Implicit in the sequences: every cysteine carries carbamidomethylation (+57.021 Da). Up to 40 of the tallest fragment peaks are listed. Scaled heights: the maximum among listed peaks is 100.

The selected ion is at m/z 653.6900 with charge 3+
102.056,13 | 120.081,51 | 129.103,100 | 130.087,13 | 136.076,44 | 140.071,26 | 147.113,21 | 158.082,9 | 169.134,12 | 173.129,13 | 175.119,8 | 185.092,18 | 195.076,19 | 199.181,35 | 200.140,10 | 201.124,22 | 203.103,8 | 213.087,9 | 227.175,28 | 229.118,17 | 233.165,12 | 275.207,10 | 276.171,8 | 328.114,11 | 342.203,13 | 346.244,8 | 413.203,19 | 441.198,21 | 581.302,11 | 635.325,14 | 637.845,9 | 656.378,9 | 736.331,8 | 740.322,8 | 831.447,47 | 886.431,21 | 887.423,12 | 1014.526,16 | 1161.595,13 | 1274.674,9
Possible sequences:
* ETDLLILFKDDYFAKK (99%)
Chemical formula: C93H143N19O27; Calculated monoisotopic mass: 1958.0401 Da; Precursor error: +4.1 ppm; Matched intensity: 54%; Source protein: Lupus La protein (SSB, P05455); Residues: 177-192; Taxon: Homo sapiens; Residues whose order the peaks leave open: E1-I6, Y12-F13
Ions assigned:
- a1, 102.06
- immonium F, 120.08
- y1-H2O, 129.10
- y1-NH3, 130.09
- immonium Y, 136.08
- y1, 147.11
- a2, 203.10
- b2-H2O, 213.09
- y2, 275.21
- b3-H2O, 328.11
- int DLL, 342.20
- y3, 346.24
- b4-H2O, 441.20
- y9 2+, 581.30
- y10 2+, 637.85
- y5, 656.38
- y7, 886.43
- y8, 1014.53
- y9, 1161.60
- y10, 1274.67

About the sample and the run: Derived from Homo sapiens. Sample conditions: material: peripheral blood mononuclear cells; treatment: untreated control; extract: cytoplasmic proteins; method: LC-MS/MS, Q Exactive. The enzyme used for digestion was trypsin. The data were collected using HCD fragmentation.